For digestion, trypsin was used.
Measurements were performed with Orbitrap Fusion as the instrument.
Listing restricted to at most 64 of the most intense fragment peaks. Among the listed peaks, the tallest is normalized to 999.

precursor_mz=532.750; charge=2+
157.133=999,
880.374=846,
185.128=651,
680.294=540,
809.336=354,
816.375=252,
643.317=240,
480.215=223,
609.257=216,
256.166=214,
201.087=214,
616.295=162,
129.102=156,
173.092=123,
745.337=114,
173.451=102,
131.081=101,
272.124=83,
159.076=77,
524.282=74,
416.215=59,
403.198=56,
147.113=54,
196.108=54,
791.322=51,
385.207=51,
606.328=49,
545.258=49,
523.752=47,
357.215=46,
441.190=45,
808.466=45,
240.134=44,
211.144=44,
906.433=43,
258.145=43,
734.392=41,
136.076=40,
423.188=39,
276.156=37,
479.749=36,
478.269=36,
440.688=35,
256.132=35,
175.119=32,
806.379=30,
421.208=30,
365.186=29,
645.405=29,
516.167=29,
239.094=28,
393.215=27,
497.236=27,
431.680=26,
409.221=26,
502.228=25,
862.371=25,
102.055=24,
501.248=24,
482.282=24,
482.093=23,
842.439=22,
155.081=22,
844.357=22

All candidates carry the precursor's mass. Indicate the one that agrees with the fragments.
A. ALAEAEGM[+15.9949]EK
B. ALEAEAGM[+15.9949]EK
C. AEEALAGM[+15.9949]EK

Candidate A. Matched fragment ions of the b and y series: 13 for A, 10 for B and 6 for C.

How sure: 0.99
Explained peaks: 147.113 y1, 276.156 y2, 423.188 y3, 480.215 y4, 609.257 y5, 680.294 y6, 809.336 y7, 880.374 y8, 440.688 y8++, 497.236 y9++, 185.128 b2, 256.166 b3, 385.207 b4, 129.102 y1-H2O, 258.145 y2-H2O, 416.215 y4-CH4SO, 545.258 y5-CH4SO, 616.295 y6-CH4SO, 745.337 y7-CH4SO, 791.322 y7-H2O, 816.375 y8-CH4SO, 862.371 y8-H2O, 431.680 y8-H2O++, 157.133 a2, 357.215 a4, 523.752 parent-H2O++, 173.092 AE-CO internal, 201.087 AE internal, 272.124 AEA internal, 102.055 immonium E